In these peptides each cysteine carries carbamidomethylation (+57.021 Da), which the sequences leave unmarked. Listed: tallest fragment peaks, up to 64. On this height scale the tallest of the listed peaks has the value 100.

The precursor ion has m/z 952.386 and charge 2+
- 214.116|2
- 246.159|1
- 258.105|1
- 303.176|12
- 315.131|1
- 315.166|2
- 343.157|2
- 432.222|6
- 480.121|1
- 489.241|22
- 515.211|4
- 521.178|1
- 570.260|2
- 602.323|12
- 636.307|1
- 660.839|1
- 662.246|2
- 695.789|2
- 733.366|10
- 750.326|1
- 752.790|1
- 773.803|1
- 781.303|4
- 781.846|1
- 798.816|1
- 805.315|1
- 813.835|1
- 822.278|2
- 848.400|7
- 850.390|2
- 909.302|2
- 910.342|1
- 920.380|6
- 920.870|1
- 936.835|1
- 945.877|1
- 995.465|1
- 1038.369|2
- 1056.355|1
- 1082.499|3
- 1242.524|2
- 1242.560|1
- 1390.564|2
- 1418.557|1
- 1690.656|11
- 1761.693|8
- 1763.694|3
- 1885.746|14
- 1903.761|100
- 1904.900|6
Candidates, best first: {"AAAEGDM[Oxidation]CSFDMLGEGAR": "99%"}
Modified residues: oxidation on M7
Chemical formula: C75H118N22O30S3
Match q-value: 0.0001
Species: Caulobacter vibrioides
Neutral mass: 1902.757 Da
Residues whose order the peaks leave open: A17-R18
Fragment annotation:
1903.761 parent
489.241 y5
602.323 y6
303.176 y3
1690.656 y15
733.366 y7
1761.693 y16
848.400 y8
920.380 parent-CH4SO^2
432.222 y4
515.211 b6
781.303 y14^2
1082.499 y10
1242.524 y11
315.166 a4
822.278 b8
662.246 b7
1038.369 b10-H2O
214.116 b3
909.302 b9
343.157 b4
995.465 y9
246.159 y2
752.790 y13^2
315.131 int GEGA
480.121 int GDM[Oxidation]C

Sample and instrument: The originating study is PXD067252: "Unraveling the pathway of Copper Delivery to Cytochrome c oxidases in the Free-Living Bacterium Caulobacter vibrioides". The material is from Caulobacter vibrioides NA1000. Conditions of this sample: strain: NA1000; material: whole cells. Digestion: trypsin. The measurements were made on timsTOF Pro.